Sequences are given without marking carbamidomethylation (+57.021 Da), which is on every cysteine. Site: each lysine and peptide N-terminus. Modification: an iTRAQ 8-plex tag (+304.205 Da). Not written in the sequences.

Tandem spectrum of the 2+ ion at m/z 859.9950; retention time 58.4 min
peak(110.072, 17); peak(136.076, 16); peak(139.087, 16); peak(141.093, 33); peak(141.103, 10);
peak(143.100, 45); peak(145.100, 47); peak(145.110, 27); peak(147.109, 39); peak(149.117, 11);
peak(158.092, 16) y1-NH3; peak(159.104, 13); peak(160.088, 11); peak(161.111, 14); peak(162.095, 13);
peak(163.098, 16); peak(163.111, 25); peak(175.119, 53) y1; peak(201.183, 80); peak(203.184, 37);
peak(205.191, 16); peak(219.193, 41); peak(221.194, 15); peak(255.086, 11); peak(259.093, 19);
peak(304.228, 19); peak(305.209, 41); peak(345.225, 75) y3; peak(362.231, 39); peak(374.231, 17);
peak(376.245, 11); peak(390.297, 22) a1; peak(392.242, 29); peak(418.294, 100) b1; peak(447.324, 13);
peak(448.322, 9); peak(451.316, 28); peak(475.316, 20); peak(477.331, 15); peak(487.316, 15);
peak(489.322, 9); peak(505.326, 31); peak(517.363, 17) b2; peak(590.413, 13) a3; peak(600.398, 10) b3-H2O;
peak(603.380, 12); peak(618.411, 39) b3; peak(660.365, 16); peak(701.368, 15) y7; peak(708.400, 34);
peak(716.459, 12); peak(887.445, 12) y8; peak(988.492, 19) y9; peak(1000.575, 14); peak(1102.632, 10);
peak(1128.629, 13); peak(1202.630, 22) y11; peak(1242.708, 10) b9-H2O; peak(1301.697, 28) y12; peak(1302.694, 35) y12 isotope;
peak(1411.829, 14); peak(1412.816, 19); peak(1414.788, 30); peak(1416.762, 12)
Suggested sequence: IVTITWGGQNIGR
ID confidence: firm, 99%
Lower-ranked matches: none in contention
Mods: only the fixed ones; Elemental formula: C70[13C]7H127N22[15N]O21; Intensity explained: 31%; Backbone bonds with an ion: 8 of 12; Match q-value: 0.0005; Order not fixed by the main ion series: G7-N10, I11-G12

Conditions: Derived from Homo sapiens. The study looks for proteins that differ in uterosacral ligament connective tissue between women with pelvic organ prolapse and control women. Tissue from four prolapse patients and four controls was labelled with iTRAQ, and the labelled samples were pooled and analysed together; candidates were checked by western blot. Digestion protease: trypsin. Acquisition instrument: Q Exactive.